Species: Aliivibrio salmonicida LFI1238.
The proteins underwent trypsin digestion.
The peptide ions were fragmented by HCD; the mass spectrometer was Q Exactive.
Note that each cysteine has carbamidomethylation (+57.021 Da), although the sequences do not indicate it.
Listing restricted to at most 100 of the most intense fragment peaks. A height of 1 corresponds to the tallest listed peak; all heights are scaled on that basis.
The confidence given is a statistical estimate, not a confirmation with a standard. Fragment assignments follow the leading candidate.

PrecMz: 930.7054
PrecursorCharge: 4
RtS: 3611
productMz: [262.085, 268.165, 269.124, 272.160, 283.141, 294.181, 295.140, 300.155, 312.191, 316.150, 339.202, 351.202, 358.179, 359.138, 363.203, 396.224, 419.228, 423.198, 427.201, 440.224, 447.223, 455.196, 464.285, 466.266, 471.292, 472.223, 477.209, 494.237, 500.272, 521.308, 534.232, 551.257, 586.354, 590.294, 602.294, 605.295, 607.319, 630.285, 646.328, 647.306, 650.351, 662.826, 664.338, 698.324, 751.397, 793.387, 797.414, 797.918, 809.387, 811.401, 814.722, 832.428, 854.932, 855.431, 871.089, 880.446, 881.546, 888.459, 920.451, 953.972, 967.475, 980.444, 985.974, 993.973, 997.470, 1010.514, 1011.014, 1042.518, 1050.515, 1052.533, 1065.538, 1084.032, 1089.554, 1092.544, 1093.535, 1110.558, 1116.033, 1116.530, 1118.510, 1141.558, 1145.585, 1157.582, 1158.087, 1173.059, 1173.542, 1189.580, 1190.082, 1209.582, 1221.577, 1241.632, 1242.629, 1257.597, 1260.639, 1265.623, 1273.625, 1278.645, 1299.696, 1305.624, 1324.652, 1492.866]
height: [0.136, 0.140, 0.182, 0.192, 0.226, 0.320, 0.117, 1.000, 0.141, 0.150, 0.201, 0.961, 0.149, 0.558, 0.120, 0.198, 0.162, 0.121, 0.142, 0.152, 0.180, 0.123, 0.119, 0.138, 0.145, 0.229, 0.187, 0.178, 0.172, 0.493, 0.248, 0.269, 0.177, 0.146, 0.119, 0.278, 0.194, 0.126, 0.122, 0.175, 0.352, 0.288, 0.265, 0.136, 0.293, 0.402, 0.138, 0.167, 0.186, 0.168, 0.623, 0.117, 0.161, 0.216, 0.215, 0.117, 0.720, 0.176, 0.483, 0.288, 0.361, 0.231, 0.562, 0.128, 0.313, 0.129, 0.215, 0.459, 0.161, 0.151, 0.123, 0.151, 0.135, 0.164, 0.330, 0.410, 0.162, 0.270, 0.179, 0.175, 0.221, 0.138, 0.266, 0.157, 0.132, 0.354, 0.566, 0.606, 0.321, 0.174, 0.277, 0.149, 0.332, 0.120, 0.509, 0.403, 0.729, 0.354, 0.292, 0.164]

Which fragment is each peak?
351.20 [y3 +FGK], 464.29 [y4 +L], 521.31 [y5 +G], 650.35 [y6 +E], 751.40 [y7 +T], 880.45 [y8 +E], 967.48 [y9 +S], 1324.65 [y12 +PLM[Oxidation]], 662.83 [y12++], 797.41 [y14++ +RI], 854.93 [y15++ +D], 920.45 [y16++ +M], 985.97 [y17++ +M], 1042.52 [y18++ +L], 1116.03 [y19++ +M[Oxidation]], 1173.06 [y20++ +N], 1221.58 [y21++ +P], 814.72 [y21+++], 1305.62 [y23++ +PA], 300.16 [b3 +GEL], 447.22 [b4 +F], 997.47 [b10], 1110.56 [b11 +L], 1278.65 [b13 +PA], 1050.52 [y10-CH4SO], 1209.58 [y11-H2O], 605.30 [y11-H2O++], 888.46 [y16-CH4SO++], 953.97 [y17-CH4SO++], 1010.51 [y18-CH4SO++], 1084.03 [y19-CH4SO++], 1189.58 [y21-CH4SO++], 1273.63 [y23-CH4SO++], 980.44 [b10-NH3], 1092.54 [b11-H2O], 1093.54 [b11-NH3], 1260.64 [b13-H2O], 272.16 [a3], 419.23 [a4], 262.09 [NM[Oxidation] internal], 269.12 [GPN internal], 283.14 [GPQ internal], 339.20 [PQL internal], 358.18 [PLM[Oxidation] internal], 359.14 [PNM[Oxidation] internal], 396.22 [GPQL internal], 472.22 [PNM[Oxidation]L internal], 494.24 [PNGPQ internal], 607.32 [PNGPQL internal], 797.92 [y14++ isotope], 855.43 [y15++ isotope], 1011.01 [y18-CH4SO++ isotope], 1116.53 [y19++ isotope], 1190.08 [y21-CH4SO++ isotope]

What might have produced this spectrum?
GELFGPNGPQLPAPNM[Oxidation]LMMDRIPLM[Oxidation]SETEGLFGK
How sure: good, 85%
Could also be: GELFGPNGPQLPAPNMLM[Oxidation]MDRIPLM[Oxidation]SETEGLFGK (speculative, 15%)